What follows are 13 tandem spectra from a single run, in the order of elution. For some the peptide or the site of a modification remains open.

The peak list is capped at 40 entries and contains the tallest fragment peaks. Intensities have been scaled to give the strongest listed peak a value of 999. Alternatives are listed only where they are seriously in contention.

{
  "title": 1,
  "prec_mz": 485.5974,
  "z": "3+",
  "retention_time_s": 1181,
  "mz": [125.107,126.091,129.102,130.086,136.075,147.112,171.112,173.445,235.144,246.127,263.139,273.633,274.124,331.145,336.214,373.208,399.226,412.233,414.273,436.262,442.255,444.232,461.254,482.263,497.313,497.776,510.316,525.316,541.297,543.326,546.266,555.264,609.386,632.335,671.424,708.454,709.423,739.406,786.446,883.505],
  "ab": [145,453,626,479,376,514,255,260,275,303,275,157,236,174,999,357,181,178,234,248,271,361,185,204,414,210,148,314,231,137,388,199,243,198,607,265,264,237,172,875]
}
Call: [Acetyl]-KC[Carbamidomethyl]LQPDTRPGIK, 90%
Calculated mass: 1453.7711 Da | Intensity explained: 53% | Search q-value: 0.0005 | Organism: Fusobacterium nucleatum
Peak labels: y_1+ +K = 147.112, y_4+ +PGI = 414.273, y_6+ +TR = 671.424, y_6++ = 336.214, y_7+ +D = 786.446, y_8+ +P = 883.505, y_8++ = 442.255, b_1+ +[Acetyl]-K = 171.112, b_2+ +C[Carbamidomethyl] = 331.145, b_3+ +L = 444.232, y_1-H2O+ = 129.102, y_1-NH3+ = 130.086, y_9-NH3++ = 497.776, b_4-NH3+ = 555.264, int(C[Carbamidomethyl]L-CO) = 246.127, int(C[Carbamidomethyl]L) = 274.124, int(TRPG) = 412.233

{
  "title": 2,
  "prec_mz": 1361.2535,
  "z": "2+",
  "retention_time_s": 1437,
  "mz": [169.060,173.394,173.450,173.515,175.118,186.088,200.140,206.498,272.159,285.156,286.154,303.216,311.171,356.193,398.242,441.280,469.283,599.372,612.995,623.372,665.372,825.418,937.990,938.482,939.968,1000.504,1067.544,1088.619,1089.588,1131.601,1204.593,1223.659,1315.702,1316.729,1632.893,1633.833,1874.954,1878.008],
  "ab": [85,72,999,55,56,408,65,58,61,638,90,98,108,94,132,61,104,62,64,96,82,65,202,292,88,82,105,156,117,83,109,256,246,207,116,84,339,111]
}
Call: GQVLAKPGSIHPHTNFKGEVYVLTK via the M+1 peak, 90%
Calculated mass: 2719.4810 Da | Intensity explained: 29% | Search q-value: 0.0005 | Organism: Fusobacterium nucleatum
Peak labels: y_5+ = 623.372, y_14+ = 1632.893, b_2+ +GQ = 186.088, b_3+ +V = 285.156, b_4+ +L = 398.242, b_5+ +A = 469.283, b_11+ = 1088.619, b_2-NH3+ = 169.060, a_5+ = 441.280

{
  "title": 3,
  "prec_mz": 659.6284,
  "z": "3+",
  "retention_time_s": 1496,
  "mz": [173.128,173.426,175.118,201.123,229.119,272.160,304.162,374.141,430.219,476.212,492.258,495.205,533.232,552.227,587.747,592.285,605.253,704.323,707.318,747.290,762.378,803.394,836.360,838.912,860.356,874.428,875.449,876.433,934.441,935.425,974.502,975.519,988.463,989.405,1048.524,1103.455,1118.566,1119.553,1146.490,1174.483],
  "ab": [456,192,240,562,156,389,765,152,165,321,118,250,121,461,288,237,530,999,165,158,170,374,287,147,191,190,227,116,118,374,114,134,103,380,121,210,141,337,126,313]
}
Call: [Delta:H(2)C(2)]-SSDC[Carbamidomethyl]RDLENAVVEGDER, 75%
Peak labels: y_1+ +R = 175.118, y_2+ +E = 304.162, y_4+ +GD = 476.212, y_5+ +E = 605.253, y_6+ +V = 704.323, y_7+ +V = 803.394, y_8+ +A = 874.428, y_9+ +N = 988.463, b_6++ = 374.141, b_7+ +L = 860.356, b_8+ +E = 989.405, b_8++ = 495.205, b_9+ +N = 1103.455, b_9++ = 552.227, b_10+ +A = 1174.483, b_10++ = 587.747, a_10+ = 1146.490, int(DL-CO) = 201.123, int(DL) = 229.119

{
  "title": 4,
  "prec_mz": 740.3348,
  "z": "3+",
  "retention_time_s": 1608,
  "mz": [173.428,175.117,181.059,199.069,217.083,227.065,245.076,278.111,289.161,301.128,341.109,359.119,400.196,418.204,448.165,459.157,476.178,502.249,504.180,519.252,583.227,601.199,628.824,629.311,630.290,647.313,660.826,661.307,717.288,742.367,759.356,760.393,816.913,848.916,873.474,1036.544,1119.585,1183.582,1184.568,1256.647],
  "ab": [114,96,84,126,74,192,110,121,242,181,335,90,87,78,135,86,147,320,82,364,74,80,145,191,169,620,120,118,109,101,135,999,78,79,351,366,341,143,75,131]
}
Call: EDNYNVYHM[Oxidation]YIIQTENR via the M+1 peak, 99%
Calculated mass: 2216.9797 Da | Intensity explained: 81% | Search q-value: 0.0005 | Organism: Fusobacterium nucleatum
Peak labels: y_1+ +R = 175.117, y_2+ +N = 289.161, y_3+ +E = 418.204, y_4+ +T = 519.252, y_5+ +Q = 647.313, y_6+ +I = 760.393, y_7+ +I = 873.474, y_8+ +Y = 1036.544, y_9+ +M[Oxidation] = 1183.582, y_10++ +H = 660.826, y_11++ +Y = 742.367, y_13++ +NV = 848.916, b_2+ +ED = 245.076, b_3+ +N = 359.119, y_3-H2O+ = 400.196, y_5-H2O+ = 629.311, y_5-NH3+ = 630.290, y_9-CH4SO+ = 1119.585, y_10-CH4SO++ = 628.824, y_13-CH4SO++ = 816.913, b_2-H2O+ = 227.065, b_3-H2O+ = 341.109, b_4-H2O+ = 504.180, b_6-H2O+ = 717.288, b_9-NH3++ = 583.227, a_2+ = 217.083, int(NY) = 278.111, int(YH) = 301.128, int(YHM[Oxidation]) = 448.165

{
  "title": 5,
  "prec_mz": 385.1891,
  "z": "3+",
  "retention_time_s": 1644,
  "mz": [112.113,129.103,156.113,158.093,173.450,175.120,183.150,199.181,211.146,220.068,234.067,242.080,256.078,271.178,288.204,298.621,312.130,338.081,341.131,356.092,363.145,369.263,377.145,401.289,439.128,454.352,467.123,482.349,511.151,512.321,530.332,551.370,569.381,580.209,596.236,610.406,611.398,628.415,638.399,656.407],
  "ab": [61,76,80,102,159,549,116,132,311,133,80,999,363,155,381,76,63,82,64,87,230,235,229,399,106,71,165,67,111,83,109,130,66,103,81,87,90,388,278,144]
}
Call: GANTEIELIR, carrying a calcium ion in place of two protons (+37.947 Da) at an undetermined site, 90%
Peak labels: y_1+ +R = 175.120, y_2+ +I = 288.204, y_3+ +L = 401.289, y_4+ +E = 530.332, b_5+ = 511.151, y_1-NH3+ = 158.093, y_2-NH3+ = 271.178, y_4-H2O+ = 512.321

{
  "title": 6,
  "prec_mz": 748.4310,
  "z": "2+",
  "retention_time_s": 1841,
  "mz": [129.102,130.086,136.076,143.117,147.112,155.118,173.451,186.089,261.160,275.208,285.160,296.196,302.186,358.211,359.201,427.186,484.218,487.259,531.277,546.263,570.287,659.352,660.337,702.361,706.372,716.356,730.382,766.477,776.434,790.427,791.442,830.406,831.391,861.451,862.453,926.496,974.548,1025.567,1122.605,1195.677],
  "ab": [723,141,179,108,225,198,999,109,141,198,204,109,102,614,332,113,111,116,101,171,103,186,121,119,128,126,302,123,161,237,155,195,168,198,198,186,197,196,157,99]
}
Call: [Delta:H(2)C(2)]-FKDEIAPVVIPNK, 85%
Calculated mass: 1494.8446 Da | Intensity explained: 41% | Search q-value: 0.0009 | Organism: Fusobacterium nucleatum
Peak labels: y_1+ +K = 147.112, y_2+ +N = 261.160, y_3+ +P = 358.211, y_7+ = 766.477, b_2+ +[Delta:H(2)C(2)]-FK = 302.186, b_4+ +DE = 546.263, b_5+ +I = 659.352, b_6+ +A = 730.382, b_8+ +PV = 926.496, b_9+ +V = 1025.567, y_1-H2O+ = 129.102, y_1-NH3+ = 130.086, b_2-NH3+ = 285.160, int(PVV) = 296.196

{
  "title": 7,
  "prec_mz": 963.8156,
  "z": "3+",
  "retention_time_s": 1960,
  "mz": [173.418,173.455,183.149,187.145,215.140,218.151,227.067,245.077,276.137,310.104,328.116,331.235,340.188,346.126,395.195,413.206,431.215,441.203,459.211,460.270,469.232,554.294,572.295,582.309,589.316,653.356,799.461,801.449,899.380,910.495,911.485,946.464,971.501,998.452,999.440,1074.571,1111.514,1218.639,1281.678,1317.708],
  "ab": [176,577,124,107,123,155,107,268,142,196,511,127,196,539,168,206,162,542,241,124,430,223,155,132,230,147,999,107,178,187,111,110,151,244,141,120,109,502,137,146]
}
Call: EDTILVSVM[Oxidation]HANNEVGSFQPIEEIAK via the M+3 peak, 85%
Calculated mass: 2885.4117 Da | Intensity explained: 64% | Organism: Fusobacterium nucleatum
Peak labels: y_2+ +AK = 218.151, y_3+ +I = 331.235, y_5+ +EE = 589.316, y_7+ +PI = 799.461, y_11+ = 1218.639, y_12+ +V = 1317.708, b_2+ +ED = 245.077, b_3+ +T = 346.126, b_4+ +I = 459.211, b_5+ +L = 572.295, y_8-NH3+ = 910.495, b_2-H2O+ = 227.067, b_3-H2O+ = 328.116, b_4-H2O+ = 441.203, b_6-H2O+ = 653.356, a_4+ = 431.215, int(TI-CO) = 187.145, int(TI) = 215.140, int(FQ) = 276.137, int(PIE) = 340.188, int(PIEE) = 469.232

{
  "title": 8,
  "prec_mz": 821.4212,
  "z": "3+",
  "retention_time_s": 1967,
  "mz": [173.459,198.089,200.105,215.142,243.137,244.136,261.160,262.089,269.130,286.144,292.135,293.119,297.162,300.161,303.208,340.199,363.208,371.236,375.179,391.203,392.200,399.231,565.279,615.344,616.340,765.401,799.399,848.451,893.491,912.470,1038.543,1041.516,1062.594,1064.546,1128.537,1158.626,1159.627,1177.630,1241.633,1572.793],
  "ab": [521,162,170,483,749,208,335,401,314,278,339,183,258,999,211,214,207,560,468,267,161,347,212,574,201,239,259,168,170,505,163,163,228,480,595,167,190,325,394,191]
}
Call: AGASVGAYVIC[Carbamidomethyl]DEIYKNYLINK via the M+1 peak, 50%
Peak labels: y_2+ +NK = 261.160, y_12+ = 1572.793, y_17++ = 1038.543, b_3+ +AGA = 200.105, b_4-H2O+ = 269.130

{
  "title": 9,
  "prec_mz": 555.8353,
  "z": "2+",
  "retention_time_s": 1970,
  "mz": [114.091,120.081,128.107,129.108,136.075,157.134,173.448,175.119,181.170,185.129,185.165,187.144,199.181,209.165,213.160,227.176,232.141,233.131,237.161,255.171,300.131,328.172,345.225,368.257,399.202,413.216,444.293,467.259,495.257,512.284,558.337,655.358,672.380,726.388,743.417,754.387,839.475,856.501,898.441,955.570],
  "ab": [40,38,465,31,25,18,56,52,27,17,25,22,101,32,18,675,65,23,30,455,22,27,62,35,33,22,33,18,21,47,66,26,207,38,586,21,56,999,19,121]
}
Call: [Acetyl]-IVIANNVIGR, 85%
Calculated mass: 1109.6557 Da | Intensity explained: 89% | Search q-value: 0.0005 | Organism: Fusobacterium nucleatum
Peak labels: y_1+ +R = 175.119, y_2+ +G = 232.141, y_3+ +I = 345.225, y_4+ +V = 444.293, y_5+ +N = 558.337, y_6+ +N = 672.380, y_7+ +A = 743.417, y_8+ +I = 856.501, y_9+ +V = 955.570, b_2+ +[Acetyl]-IV = 255.171, b_3+ +I = 368.257, y_6-NH3+ = 655.358, y_7-NH3+ = 726.388, y_8-NH3+ = 839.475, b_2-H2O+ = 237.161, a_1+ = 128.107, a_2+ = 227.176, int(IA-CO) = 157.134, int(IA) = 185.129, int(VI-CO) = 185.165, int(VI) = 213.160, int(ANN) = 300.131, int(ANNV) = 399.202, int(IANN) = 413.216, a_1+ M+1 = 129.108

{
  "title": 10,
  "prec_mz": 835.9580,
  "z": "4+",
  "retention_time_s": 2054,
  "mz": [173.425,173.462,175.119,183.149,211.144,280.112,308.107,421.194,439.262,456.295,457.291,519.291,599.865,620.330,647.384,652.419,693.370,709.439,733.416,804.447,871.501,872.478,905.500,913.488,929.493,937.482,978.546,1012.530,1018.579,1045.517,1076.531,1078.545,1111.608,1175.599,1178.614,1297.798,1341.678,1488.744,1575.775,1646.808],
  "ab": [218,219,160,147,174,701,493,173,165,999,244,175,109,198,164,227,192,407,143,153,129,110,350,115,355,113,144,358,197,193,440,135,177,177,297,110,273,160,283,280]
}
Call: KYNLKPLVEIVATGTGGVDPLVM[Oxidation]GM[Dioxidation]GPVPAIR, 40%
Peak labels: y_1+ +R = 175.119, y_4+ +PAI = 456.295, y_6+ +PV = 652.419, y_7+ +G = 709.439, y_8+ +M[Dioxidation] = 872.478, y_9+ +G = 929.493, y_10+ +M[Oxidation] = 1076.531, y_11+ +V = 1175.599, y_13++ +PL = 693.370, b_4+ = 519.291, b_5+ +K = 647.384, b_10++ = 599.865, b_11+ +V = 1297.798, b_17++ = 871.501, b_19++ +VD = 978.546, y_4-NH3+ = 439.262, y_10-CH4SO+ = 1012.530, b_20-NH3++ = 1018.579, int(PL-CO) = 183.149, int(PL) = 211.144

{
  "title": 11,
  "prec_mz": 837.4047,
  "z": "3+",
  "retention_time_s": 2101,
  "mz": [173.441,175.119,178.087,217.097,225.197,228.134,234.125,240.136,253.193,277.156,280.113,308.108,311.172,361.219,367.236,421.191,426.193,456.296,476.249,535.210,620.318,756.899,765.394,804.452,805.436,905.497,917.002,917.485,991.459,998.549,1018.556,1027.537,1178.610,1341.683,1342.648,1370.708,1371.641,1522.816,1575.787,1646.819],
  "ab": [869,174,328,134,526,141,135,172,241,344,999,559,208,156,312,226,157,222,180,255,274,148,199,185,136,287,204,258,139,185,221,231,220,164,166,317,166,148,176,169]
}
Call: C[Carbamidomethyl]FITN[Deamidated]GAVASFYC[Carbamidomethyl]ITAITDKEK, 90%
Calculated mass: 2509.1869 Da | Intensity explained: 33% | Organism: Fusobacterium nucleatum
Peak labels: y_5+ = 620.318, y_7+ +AI = 804.452, y_8+ +T = 905.497, y_10+ +C[Carbamidomethyl]I = 1178.610, y_11+ +Y = 1341.683, y_13+ +SF = 1575.787, y_14+ +A = 1646.819, b_2+ +C[Carbamidomethyl]F = 308.108, b_3+ +I = 421.191, a_2+ = 280.113, int(GAV) = 228.134

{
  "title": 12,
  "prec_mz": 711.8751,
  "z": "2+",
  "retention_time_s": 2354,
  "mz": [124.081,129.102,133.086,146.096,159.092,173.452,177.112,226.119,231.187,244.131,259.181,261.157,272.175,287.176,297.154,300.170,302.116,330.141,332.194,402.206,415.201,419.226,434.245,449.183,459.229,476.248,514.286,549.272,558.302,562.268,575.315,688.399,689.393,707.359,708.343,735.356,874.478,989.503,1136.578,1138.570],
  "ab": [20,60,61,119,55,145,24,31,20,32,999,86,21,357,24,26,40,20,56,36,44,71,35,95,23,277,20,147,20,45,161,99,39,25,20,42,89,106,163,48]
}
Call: [Delta:H(2)C(2)]-FLFDWLVGSANK, 85%
Calculated mass: 1421.7343 Da | Intensity explained: 86% | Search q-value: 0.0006 | Organism: Fusobacterium nucleatum
Peak labels: y_2+ +NK = 261.157, y_3+ +A = 332.194, y_4+ +S = 419.226, y_5+ +G = 476.248, y_6+ +V = 575.315, y_7+ +L = 688.399, y_8+ +W = 874.478, y_9+ +D = 989.503, y_10+ +F = 1136.578, b_2+ +[Delta:H(2)C(2)]-FL = 287.176, b_3+ +F = 434.245, b_4+ +D = 549.272, b_5+ +W = 735.356, y_1-H2O+ = 129.102, y_2-NH3+ = 244.131, a_1+ = 146.096, a_2+ = 259.181, a_5+ = 707.359, int(WL-CO) = 272.175, int(WL) = 300.170, int(DW) = 302.116, int(GSAN) = 330.141, int(DWL) = 415.201, int(FDW) = 449.183, int(LFDW) = 562.268, imm(W) = 159.092

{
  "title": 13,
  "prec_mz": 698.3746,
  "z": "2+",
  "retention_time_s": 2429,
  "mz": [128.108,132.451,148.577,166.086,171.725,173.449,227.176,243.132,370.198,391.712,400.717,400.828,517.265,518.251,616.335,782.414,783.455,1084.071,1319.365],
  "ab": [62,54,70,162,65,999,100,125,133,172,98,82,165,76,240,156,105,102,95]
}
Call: [Acetyl]-LVDFVTTVLEAF, 40%
Peak labels: y_1+ +F = 166.086, b_3+ +[Acetyl]-LVD = 370.198, b_4+ +F = 517.265, b_5+ +V = 616.335, a_1+ = 128.108, a_2+ = 227.176

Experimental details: Origin (species): Fusobacterium nucleatum subsp. nucleatum ATCC 23726. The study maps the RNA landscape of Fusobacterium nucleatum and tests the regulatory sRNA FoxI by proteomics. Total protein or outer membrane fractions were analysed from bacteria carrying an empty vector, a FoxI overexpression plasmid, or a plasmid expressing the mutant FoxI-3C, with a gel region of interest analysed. Recorded for this sample: strain: ATCC 23726. The protein sample was treated with trypsin for digestion. Spectra from Orbitrap Fusion, fragmentation method HCD.